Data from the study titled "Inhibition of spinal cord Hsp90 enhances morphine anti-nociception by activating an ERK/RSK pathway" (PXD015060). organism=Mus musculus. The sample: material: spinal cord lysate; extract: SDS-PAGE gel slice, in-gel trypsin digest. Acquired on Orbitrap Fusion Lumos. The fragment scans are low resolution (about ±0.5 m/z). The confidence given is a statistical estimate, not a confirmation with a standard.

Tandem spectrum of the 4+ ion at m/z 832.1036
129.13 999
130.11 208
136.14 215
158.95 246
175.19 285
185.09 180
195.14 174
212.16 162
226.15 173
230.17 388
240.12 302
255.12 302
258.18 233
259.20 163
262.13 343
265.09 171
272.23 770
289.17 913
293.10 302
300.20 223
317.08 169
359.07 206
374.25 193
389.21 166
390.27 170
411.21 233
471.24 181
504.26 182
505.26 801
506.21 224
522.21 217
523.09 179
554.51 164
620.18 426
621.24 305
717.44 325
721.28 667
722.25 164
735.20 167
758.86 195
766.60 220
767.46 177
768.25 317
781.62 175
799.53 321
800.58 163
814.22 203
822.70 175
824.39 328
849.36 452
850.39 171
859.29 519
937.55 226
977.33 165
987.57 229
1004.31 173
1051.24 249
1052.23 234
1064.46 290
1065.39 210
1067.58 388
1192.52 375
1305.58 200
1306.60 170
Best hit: TKEYVSNDAT[+79.9663]QSDDEEKLQSQQTDTDGGR, 40%; alternatively TKEYVSNDATQS[+79.9663]DDEEKLQSQQTDTDGGR, 35%; alternatively TKEYVS[+79.9663]NDATQSDDEEKLQSQQTDTDGGR, 20%
Localization is not certain.
Taxon: Mus musculus
Observed mass: 3324.385 Da
Identified fragments (top candidate): {"y3": 289.17, "y5": 505.26, "y7": 721.28, "y8": 849.36, "y6": 620.18, "b2": 230.17, "b18(2+)": 1067.58, "y11": 1192.52, "y13(2+)": 717.44, "y10": 1064.46, "y1": 175.19, "b28(3+)": 1051.24, "b8": 937.55, "y5 13C": 506.21, "b4": 522.21, "immonium Y": 136.14, "y10 13C": 1065.39, "b3": 359.07, "y12": 1305.58, "b4-H2O": 504.26, "y8 13C": 850.39, "y9": 977.33, "y7 13C": 722.25, "b2-H2O": 212.16}